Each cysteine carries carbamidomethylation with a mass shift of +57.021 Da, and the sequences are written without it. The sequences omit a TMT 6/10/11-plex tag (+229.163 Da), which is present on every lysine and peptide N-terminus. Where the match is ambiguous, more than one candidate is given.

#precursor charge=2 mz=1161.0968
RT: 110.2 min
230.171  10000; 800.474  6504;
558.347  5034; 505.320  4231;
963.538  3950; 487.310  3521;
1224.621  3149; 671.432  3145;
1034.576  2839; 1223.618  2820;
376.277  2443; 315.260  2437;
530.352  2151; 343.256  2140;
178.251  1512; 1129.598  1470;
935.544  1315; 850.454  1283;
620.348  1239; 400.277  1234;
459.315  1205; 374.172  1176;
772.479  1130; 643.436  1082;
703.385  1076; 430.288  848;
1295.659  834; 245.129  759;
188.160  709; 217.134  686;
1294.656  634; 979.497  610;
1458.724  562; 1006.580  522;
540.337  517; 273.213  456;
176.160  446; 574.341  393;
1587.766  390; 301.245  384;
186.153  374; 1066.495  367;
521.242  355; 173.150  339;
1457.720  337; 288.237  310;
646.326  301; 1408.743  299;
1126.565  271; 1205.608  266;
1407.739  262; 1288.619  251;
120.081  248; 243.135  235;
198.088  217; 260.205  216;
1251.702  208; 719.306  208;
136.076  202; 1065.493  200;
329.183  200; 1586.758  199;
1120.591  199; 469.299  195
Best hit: IGSAIEYAPFEFM[Oxidation]DEK
Match confidence: 99%
Could also be: none close
Mods: oxidation on M13
Elemental formula: C101[13C]8H163N19[15N]2O32S
Theoretical neutral mass: 2320.1703 Da
Error: +3.8 ppm
Backbone bonds with an ion: 12 of 15
Protein match: Extracellular solute-binding protein family 3 (Dhaf_4752, B8FYZ5)
Protein positions: 50-65
Species: Desulfitobacterium hafniense
Precursor neutral mass: 2320.179 Da
Marked peaks: imm(F) at 120.081 | imm(Y) at 136.076 | internal-PF-CO at 217.134 | whole tag at 230.171 | internal-IE at 243.135 | internal-PF at 245.129 | a1 at 315.260 | internal-GSAI at 329.183 | b1 at 343.256 | internal-PFE at 374.172 | y1 at 376.277 | b2 at 400.277 | a3 at 459.315 | b3-H2O at 469.299 | b3 at 487.310 | y2 at 505.320 | internal-PFEF at 521.242 | a4 at 530.352 | b4-H2O at 540.337 | b4 at 558.347 | y3 at 620.348 | a5 at 643.436 | b5 at 671.432 | y4-CH4SO at 703.385 | a6 at 772.479 | b6 at 800.474 | y5-CH4SO at 850.454 | a7 at 935.544 | b7 at 963.538 | y6-CH4SO at 979.497 | a8 at 1006.580 | b8 at 1034.576 | y7-CH4SO at 1126.565 | y8-CH4SO at 1223.618 | y8-CH4SO isotope at 1224.621 | y9-CH4SO at 1294.656 | y9-CH4SO isotope at 1295.659 | b11 at 1407.739 | b11 isotope at 1408.743 | y10-CH4SO at 1457.720 | y10-CH4SO isotope at 1458.724 | y11-CH4SO at 1586.758

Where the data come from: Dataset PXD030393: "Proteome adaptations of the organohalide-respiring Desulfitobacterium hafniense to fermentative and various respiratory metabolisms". Derived from Desulfitobacterium hafniense DCB-2. Sample details: strain: DCB-2; material: cells; extract: OFF-Gel peptide fraction; fraction: 01. Proteolytic enzyme: trypsin. Acquired on Orbitrap Fusion Lumos with HCD.